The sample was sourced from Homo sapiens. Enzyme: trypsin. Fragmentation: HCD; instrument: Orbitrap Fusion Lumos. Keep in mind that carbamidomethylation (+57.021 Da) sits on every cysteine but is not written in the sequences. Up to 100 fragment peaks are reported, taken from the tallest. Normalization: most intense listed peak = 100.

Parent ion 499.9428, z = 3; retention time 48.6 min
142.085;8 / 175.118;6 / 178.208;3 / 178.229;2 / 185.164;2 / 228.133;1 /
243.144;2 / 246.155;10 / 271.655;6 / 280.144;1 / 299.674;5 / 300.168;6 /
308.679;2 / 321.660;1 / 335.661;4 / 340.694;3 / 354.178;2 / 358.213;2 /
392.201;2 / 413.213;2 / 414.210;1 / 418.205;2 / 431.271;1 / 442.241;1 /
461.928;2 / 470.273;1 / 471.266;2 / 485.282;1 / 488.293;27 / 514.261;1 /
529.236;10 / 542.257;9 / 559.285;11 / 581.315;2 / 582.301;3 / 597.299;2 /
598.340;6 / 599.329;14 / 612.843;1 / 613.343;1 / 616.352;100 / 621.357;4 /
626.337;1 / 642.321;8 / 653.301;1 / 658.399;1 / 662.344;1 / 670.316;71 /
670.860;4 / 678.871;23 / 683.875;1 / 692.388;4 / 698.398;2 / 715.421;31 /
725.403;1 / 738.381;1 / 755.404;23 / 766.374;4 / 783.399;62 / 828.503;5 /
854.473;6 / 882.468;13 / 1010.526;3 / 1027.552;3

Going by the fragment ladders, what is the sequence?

At charge 3+, a precursor m/z of 499.9428 gives a neutral mass of 1496.807 Da.

With water plus a proton (19.018) as the starting point, the y ladder from the C-terminus reads:
y1 175.118: +156.100 = R
y2 246.155: +71.037 = A
y? 488.293: +242.138 = a gap consistent with E + L/I, or K + N
y? 616.352: +128.059 = Q
y? 715.421: +99.069 = V
y? 828.503: +113.082 = L/I
MH+ - last y ion: 669.31 = an open gap

In the b series, reading runs from the N-terminus and begins at a proton (1.007):
b1 142.085: +141.078 = V with the terminal +42.01
b3 413.213: +271.128 = a gap consistent with D + R
b4 542.257: +129.044 = E
b5 670.316: +128.059 = Q
b6 783.399: +113.083 = L/I
b7 882.468: +99.069 = V
b8 1010.526: +128.058 = Q
MH+ minus water minus the last b ion: 469.28 = an open gap

So far the sequence reads [Acetyl]-V{271.128}EQLVQ{242.138}AR, with masses in place of the unread parts. Leu and Ile weigh the same, so both are written L.

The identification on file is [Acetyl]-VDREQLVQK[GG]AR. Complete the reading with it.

Gap 271.128 -> DR (271.128)
Gap 242.138 -> K[GG] (242.138)
Peptide mass: 1496.806 Da (calculated).

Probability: 99%
Fragment assignments: 142.085 = b1 | 175.118 = y1 | 228.133 = int VQ | 246.155 = y2 | 300.168 = y4-NH3++ | 308.679 = y4++ | 335.661 = b5++ | 358.213 = y5++ | 392.201 = b6++ | 413.213 = b3 | 414.210 = int REQ | 442.241 = int QK[GG]A | 470.273 = y7-NH3++ | 471.266 = y3-NH3 | 488.293 = y3 | 514.261 = a4 | 529.236 = int DREQ | 542.257 = b4 | 598.340 = y4-H2O | 599.329 = y4-NH3 | 612.843 = y9-NH3++ | 613.343 = y9-NH3++ 13C | 616.352 = y4 | 621.357 = y9++ | 642.321 = a5 | 670.316 = b5 | 678.871 = y10++ | 698.398 = y5-NH3 | 715.421 = y5 | 755.404 = a6 | 766.374 = b6-NH3 | 783.399 = b6 | 828.503 = y6 | 854.473 = a7 | 882.468 = b7 | 1010.526 = b8